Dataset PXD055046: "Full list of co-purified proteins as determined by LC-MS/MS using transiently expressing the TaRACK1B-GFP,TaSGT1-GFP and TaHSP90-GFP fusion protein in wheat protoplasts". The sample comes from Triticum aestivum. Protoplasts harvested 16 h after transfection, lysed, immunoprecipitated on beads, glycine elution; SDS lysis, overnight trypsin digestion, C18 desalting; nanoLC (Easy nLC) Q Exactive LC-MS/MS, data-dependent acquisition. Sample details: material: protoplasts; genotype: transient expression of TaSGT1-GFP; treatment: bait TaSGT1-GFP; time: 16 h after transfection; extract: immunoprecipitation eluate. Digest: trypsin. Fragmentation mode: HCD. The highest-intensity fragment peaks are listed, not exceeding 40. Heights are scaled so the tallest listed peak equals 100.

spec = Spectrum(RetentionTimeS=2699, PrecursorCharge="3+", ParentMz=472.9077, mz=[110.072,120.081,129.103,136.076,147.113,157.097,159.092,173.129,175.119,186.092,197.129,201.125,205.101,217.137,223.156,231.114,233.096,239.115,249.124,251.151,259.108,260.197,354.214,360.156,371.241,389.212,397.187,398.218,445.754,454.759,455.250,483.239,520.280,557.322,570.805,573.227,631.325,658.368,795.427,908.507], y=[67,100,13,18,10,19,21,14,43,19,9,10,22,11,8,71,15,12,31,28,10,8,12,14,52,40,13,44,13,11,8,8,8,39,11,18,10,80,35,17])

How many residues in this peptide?
Number of residues: 11.

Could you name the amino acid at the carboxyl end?
That is arginine (R).

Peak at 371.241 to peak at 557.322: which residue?
Spacing 186.081 -> tryptophan (W), residue mass 186.079.

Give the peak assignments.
{"175.12": "y_1", "371.24": "y_3", "557.32": "y_4", "658.37": "y_5", "795.43": "y_6", "398.22": "y_6 2+", "908.51": "y_7", "454.76": "y_7 2+", "520.28": "y_8 2+", "570.81": "y_9 2+", "354.21": "y_3-NH3", "389.21": "y_6-H2O 2+", "445.75": "y_7-H2O 2+", "259.11": "b_2-H2O", "360.16": "b_3-H2O", "249.12": "a_2", "197.13": "internal PV", "205.10": "internal TM-CO", "223.16": "internal LH-CO", "233.10": "internal TM", "239.12": "internal HT", "251.15": "internal LH", "483.24": "internal TMLH", "110.07": "Imm-H", "120.08": "Imm-F", "159.09": "Imm-W"}

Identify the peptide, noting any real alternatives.
EFTMLHTWPVR - 99%

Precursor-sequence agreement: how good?
Calculated m/z 472.9079 implies an error of -0.5 ppm.

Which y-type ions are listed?
y1, y3, y4, y5, y6, y7, y8 and y9.